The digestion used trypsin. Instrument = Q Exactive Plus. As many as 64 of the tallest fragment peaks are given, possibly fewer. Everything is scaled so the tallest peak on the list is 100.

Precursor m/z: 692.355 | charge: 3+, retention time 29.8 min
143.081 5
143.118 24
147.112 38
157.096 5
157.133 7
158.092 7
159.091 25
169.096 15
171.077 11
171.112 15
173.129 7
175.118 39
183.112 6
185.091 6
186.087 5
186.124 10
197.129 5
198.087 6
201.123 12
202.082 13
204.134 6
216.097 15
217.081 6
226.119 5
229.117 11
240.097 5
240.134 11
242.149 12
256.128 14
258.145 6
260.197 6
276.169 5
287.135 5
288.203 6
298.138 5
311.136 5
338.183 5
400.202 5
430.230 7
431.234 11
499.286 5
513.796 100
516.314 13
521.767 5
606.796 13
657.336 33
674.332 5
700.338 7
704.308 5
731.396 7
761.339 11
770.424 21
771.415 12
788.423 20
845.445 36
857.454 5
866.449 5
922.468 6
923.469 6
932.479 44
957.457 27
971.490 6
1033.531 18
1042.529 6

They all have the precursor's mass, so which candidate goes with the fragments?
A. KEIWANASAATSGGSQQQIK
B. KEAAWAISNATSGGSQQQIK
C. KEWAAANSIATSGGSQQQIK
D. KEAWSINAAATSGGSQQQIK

Candidate B.

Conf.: 99%
Fragment assignments: 932.479 [y9], 147.112 [y1], 845.445 [y8], 657.336 [b6], 159.091 [Imm-W], 770.424 [b7], 788.423 [y7], 1033.531 [y10], 202.082 [int SGG], 606.796 [b12-H2O²⁺], 516.314 [y4], 240.134 [b2-H2O], 731.396 [y6], 971.490 [b9], 260.197 [y2], 1042.529 [b10], 258.145 [b2], 499.286 [y4-NH3], 287.135 [int NAT], 521.767 [b10²⁺], 857.454 [b8]